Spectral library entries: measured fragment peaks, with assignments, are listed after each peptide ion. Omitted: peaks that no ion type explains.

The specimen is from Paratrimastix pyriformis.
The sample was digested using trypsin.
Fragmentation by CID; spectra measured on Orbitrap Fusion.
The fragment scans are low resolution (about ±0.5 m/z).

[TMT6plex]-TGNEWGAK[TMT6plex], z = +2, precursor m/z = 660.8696
303.33	4	a1+
331.25	11	b1+
376.32	19	y1+
388.27	5	b2+
447.29	11	y2+
502.38	16	b3+
503.35	4	b3+ isotope
504.36	38	y3+
603.37	17	a4+
631.30	49	b4+
632.45	4	b4+ isotope
652.09	100	precursor-H2O++
690.54	55	y4+
789.50	8	a5+
801.48	7	y5-H2O+
817.41	20	b5+
819.48	11	y5+
874.41	12	b6+
917.47	4	a7+
933.56	9	y6+
945.63	19	b7+
990.67	30	y7+
Chance of being right: 99%